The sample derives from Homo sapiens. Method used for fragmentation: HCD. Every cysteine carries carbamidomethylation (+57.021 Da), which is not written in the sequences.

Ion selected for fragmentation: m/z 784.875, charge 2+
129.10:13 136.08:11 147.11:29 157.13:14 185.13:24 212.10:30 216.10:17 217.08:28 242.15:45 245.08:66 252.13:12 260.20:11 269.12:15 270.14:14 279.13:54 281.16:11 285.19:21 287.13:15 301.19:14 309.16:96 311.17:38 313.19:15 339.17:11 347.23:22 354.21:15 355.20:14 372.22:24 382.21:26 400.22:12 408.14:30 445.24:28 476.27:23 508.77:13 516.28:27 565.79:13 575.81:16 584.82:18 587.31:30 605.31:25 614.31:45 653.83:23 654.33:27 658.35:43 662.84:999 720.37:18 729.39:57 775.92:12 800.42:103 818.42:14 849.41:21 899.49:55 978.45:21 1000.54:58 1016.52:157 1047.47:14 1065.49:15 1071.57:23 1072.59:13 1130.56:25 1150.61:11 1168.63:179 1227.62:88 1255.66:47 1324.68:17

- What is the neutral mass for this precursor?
  Evaluating 2 × (m/z − 1.00728) gives 1567.735 Da.

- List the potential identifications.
  DEPPNPTNVEESLK
Confidence: 99%

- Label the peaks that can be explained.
  147.11 = y1; 260.20 = y2; 347.23 = y3; 476.27 = y4; 605.31 = y5; 818.42 = y7; 1016.52 = y9; 508.77 = y9++; 1130.56 = y10; 565.79 = y10++; 1227.62 = y11; 614.31 = y11++; 1324.68 = y12; 662.84 = y12++; 245.08 = b2; 129.10 = y1-H2O; 653.83 = y12-H2O++; 654.33 = y12-NH3++; 217.08 = a2; 212.10 = PN internal; 216.10 = TN internal; 309.16 = PPN internal

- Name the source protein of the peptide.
  Tropomodulin-3 (TMOD3, Q9NYL9), residues 178 to 191.

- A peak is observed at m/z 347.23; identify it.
  That's y3 at m/z 347.23, in other words the last 3 residues (SLK), charge 1+.

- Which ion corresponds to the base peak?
  That peak, m/z 662.84, is y12++: the last 12 residues (PPNPTNVEESLK), charge 2+.

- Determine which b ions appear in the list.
  b2.